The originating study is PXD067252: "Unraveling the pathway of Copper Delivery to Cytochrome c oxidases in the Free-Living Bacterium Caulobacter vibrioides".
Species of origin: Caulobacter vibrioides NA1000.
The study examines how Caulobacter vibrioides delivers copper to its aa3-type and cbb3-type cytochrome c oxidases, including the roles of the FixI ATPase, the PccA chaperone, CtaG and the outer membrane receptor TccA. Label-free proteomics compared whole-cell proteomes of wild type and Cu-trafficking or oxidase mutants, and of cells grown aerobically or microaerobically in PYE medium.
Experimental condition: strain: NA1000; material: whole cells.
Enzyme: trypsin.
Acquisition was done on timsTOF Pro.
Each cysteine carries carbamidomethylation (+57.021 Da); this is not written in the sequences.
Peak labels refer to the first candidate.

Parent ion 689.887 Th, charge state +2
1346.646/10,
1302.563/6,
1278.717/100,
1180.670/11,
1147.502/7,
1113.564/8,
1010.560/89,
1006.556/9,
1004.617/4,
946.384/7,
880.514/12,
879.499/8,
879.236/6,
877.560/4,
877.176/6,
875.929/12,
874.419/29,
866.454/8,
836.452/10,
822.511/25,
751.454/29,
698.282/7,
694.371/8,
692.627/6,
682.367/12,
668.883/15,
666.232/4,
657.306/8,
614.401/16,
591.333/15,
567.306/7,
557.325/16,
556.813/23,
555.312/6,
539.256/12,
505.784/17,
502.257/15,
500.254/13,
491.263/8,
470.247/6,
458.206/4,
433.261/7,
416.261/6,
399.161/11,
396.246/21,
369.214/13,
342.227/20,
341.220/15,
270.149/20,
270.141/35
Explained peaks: [(416.261, "y4"), (614.401, "y6"), (751.454, "y7"), (879.499, "y9"), (1010.560, "y10"), (505.784, "y10++"), (555.312, "y11++"), (1180.670, "y12"), (270.149, "b3"), (369.214, "b4"), (500.254, "b5"), (567.306, "b12++"), (539.256, "b6-H2O"), (341.220, "a4")]
Peptide call: TPAVMGAHVVVAAR, probability 99%
Calculated monoisotopic mass: 1377.7551 Da; Bond coverage: 8 of 13; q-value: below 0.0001; Protein match: Cyclase homology domain protein (CCNA_01481, A0A0H3C870); Position in protein: 514-527; Stretches of unproven order: T1-P2, G6-A7, V11-A12, A13-R14